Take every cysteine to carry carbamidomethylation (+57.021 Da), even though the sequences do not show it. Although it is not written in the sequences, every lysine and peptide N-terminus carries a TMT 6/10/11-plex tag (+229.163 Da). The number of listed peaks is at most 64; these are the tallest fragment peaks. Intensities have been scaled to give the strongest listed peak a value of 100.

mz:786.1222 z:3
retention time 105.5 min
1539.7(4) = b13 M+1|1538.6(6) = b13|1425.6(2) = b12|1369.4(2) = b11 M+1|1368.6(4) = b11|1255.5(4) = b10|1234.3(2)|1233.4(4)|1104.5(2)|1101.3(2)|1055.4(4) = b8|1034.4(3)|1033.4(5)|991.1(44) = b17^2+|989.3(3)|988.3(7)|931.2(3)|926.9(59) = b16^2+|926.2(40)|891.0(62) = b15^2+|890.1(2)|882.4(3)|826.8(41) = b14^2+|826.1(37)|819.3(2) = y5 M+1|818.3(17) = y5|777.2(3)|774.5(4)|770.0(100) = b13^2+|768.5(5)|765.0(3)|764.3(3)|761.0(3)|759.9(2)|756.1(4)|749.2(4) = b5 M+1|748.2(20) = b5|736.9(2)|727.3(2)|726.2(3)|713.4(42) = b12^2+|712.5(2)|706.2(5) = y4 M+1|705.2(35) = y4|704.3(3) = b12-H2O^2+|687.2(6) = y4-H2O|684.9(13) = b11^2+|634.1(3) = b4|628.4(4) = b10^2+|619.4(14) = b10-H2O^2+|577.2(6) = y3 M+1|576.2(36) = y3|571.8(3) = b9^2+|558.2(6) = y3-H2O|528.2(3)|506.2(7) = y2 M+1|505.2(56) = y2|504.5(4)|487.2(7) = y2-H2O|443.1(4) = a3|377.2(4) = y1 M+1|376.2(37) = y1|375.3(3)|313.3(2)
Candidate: PSGYNPPISILGILEAEK
Confidence: 0.99
PTMs: only the fixed ones
Molecular formula: C103[13C]8H180N22[15N]2O31
Error: -0.3 ppm
Explained intensity: 80%
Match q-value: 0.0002
Precursor neutral mass: 2355.345 Da

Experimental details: Sample species: Mus musculus. The peptides come from proteins digested with trypsin. Dissociation method: CID. The fragment scans are low resolution (about ±0.5 m/z).